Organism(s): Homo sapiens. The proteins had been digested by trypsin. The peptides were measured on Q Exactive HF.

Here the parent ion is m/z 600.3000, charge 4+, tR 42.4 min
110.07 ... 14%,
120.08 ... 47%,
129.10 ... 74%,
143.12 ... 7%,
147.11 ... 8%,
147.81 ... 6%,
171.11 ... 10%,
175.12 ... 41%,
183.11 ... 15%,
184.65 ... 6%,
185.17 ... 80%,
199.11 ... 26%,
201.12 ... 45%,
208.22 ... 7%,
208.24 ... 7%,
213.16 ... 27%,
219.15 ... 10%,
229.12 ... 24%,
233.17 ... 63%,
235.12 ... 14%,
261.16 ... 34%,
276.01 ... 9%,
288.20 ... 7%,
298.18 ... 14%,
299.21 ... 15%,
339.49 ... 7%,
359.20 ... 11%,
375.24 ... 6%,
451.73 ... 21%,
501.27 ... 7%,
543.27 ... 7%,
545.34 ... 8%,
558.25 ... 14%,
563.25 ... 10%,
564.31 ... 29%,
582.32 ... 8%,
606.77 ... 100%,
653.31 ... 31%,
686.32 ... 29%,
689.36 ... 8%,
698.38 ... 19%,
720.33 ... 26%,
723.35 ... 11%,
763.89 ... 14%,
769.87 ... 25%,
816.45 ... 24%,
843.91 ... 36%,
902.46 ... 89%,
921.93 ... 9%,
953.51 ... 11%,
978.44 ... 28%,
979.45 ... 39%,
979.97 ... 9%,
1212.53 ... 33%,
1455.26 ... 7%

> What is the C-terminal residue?
Residue: arginine (R).

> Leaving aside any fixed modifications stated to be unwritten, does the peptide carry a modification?
Yes, this peptide carries deamidation on N5 and carbamidomethylation on C8.

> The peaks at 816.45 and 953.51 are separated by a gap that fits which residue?
Difference 137.06, in line with histidine (H) (residue mass 137.06).

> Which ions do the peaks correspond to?
175.12 [y1 +R], 288.20 [y2 +I], 545.34 [y5 +VSA], 816.45 [y8 +GDV], 953.51 [y9 +H], 698.38 [y13 2+], 763.89 [y14 2+ +M], 843.91 [y15 2+ +C[Carbamidomethyl]], 979.45 [y18 2+ +N[Deamidated]GV], 653.31 [y18 3+], 686.32 [y19 3+ +V], 213.16 [b2 +IV], 723.35 [b13 2+], 689.36 [y13-H2O 2+], 185.17 [a2], 110.07 [immonium H]

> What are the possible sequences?
IVEVN[Deamidated]GVC[Carbamidomethyl]MEGKQHGDVVSAIR [90%]

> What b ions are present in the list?
b2 and b13.

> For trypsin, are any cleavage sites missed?
Yes, 1; the enzyme did not cut after K12.

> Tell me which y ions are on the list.
y1, y2, y5, y8, y9, y13, y14, y15, y18 and y19.

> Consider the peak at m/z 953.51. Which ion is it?
You are looking at y9 at m/z 953.51, which corresponds to the last 9 residues (HGDVVSAIR), charge 1+.